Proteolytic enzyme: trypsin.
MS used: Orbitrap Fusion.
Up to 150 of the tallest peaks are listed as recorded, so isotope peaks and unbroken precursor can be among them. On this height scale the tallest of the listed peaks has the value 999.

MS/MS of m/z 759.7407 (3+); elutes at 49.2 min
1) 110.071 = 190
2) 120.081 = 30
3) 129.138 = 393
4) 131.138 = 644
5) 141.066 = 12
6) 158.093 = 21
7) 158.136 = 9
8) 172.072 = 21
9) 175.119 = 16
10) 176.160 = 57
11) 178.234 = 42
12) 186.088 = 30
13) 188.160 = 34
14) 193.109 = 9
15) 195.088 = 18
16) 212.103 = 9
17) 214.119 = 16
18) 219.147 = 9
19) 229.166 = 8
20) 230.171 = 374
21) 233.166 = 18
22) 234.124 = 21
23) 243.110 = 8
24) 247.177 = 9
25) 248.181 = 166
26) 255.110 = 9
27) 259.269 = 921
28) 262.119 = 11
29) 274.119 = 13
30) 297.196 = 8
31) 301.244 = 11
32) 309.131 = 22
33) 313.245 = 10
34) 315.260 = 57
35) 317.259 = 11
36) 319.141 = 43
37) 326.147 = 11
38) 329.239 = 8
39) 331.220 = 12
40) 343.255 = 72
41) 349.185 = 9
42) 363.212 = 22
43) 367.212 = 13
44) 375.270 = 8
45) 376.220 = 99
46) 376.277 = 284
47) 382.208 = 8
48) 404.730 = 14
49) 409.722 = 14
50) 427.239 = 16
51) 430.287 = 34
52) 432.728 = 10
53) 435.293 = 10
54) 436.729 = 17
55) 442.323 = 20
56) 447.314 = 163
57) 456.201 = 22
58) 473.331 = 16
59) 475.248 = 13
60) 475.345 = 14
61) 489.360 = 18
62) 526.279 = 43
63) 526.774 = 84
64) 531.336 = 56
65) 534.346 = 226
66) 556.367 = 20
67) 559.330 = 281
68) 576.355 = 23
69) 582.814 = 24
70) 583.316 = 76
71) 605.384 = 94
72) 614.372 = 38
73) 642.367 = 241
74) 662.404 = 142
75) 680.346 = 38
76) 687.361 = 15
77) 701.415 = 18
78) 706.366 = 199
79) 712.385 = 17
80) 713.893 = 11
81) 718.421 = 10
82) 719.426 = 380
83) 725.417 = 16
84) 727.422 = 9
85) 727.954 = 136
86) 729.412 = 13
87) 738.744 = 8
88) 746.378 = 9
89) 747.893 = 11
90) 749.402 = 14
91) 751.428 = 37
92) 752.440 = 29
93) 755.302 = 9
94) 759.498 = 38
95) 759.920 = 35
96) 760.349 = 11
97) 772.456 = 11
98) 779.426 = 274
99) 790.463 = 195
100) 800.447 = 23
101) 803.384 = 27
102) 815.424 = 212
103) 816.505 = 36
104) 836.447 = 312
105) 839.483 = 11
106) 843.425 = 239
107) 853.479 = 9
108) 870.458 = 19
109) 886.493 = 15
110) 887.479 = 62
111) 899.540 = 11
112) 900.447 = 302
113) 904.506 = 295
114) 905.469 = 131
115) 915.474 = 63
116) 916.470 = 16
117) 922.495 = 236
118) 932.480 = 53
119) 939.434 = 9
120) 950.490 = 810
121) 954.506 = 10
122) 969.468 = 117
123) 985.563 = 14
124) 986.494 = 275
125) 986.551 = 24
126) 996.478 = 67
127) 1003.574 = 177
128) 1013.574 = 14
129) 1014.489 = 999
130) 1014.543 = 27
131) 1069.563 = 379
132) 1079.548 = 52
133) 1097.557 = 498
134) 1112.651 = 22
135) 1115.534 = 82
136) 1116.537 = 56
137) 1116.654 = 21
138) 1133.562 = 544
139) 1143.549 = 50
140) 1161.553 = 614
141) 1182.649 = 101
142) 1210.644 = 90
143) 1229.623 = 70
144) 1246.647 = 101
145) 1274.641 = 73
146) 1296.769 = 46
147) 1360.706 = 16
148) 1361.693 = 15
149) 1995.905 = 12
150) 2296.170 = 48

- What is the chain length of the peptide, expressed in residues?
  Residue count: 18.

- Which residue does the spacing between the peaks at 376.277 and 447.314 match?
  Observed 71.037, residue mass 71.037, matched to alanine (A).

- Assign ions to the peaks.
  y1 +K[TMT6plex] (376.28), y2 +A (447.31), y3 +S (534.35), y4 +A (605.38), y5 +G (662.40), y6 +G (719.43), y7 +A (790.46), y8 +N (904.51), y9 +V (1003.57), y10 +I (1116.65), b1 +[TMT6plex]-I (343.26), b2 +S (430.29), b3 +E (559.33), b4 +M[Oxidation] (706.37), b5 +H (843.43), b6 +G (900.45), b7 +N (1014.49), b8 +F (1161.55), b9 +I (1274.64), b10^2 +V (687.36), y6-H2O (701.42), y7-H2O (772.46), y8-H2O (886.49), y8-NH3 (887.48), y9-H2O (985.56), y9-NH3 (986.55), b4-CH4SO (642.37), b5-CH4SO (779.43), b6-CH4SO (836.45), b7-CH4SO (950.49), b7-H2O (996.48), b8-CH4SO (1097.56), b8-H2O (1143.55), b9-CH4SO (1210.64), a1 (315.26), a3 (531.34), a5 (815.42), a7 (986.49), a8 (1133.56), a9 (1246.65), internal NA-CO (158.09), internal GN (172.07), internal NA (186.09), internal HG (195.09), internal VN (214.12), internal NF-CO (234.12), internal NAG (243.11), internal NF (262.12), internal HGN (309.13), internal GNF (319.14), internal HGNF (456.20), imm H (110.07), imm F (120.08), cleaved tag (230.17), reporter ion (129.14), reporter ion (131.14)

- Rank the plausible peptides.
  [TMT6plex]-ISEM[Oxidation]HGNFIVNAGGASAK[TMT6plex]
Assignment confidence: 99%

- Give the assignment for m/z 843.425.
  m/z: 843.425 | Ion: b5 | Description: the first 5 residues (ISEMH), charge 1+

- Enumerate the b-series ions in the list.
  b1, b2, b3, b4, b5, b6, b7, b8, b9 and b10.

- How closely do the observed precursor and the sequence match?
  The m/z calculates to 759.7402, so the error is +0.6 ppm.

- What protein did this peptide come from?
  UDP-N-acetylenolpyruvoylglucosamine reductase (murB, P18579), residues 254 to 271.